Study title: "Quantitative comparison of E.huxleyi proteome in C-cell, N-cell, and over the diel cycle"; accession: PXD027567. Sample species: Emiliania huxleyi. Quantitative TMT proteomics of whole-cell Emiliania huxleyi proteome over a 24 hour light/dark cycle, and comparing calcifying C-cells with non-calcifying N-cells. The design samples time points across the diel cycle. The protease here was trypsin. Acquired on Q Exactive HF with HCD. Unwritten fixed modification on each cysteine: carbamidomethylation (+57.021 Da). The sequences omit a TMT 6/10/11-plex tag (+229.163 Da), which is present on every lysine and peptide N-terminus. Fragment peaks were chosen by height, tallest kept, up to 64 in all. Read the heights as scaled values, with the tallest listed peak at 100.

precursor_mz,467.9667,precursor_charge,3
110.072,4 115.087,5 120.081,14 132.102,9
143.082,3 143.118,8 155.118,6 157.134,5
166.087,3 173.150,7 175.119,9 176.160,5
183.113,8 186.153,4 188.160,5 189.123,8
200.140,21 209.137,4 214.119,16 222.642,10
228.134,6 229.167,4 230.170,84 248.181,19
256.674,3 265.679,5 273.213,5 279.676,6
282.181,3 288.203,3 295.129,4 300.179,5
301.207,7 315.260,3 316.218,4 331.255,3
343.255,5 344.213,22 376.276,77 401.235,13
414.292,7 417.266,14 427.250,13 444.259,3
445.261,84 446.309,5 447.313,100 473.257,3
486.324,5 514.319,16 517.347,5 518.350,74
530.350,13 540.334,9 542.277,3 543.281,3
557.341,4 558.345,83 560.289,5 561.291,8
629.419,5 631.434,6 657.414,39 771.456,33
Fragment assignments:
376.276: y1 +K
447.313: y2 +A
518.350: y3 +A
631.434: y4 +I
316.218: y4++
344.213: b1 +N
445.261: b2 +T
558.345: b3 +L
657.414: b4 +V
771.456: b5 +N
427.250: b2-H2O
540.334: b3-H2O
417.266: a2
530.350: a3
629.419: a4
115.087: int(AA-CO)
143.082: int(AA)
200.140: int(NI-CO)
214.119: int(VN)
228.134: int(NI)
230.170: intact tag
Interpretation: NTLVNIAAK
Match confidence: 0.99
Runners-up: nothing close
Mods: only the fixed ones
Elemental formula: C57[13C]8H114N14[15N]2O17
Calculated mass: 1400.8757 Da
Mass error: +1.8 ppm
Matched intensity: 73%
Bond coverage: 8 of 8
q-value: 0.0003
Measured neutral mass: 1400.878 Da
Order not fixed by the main ion series: none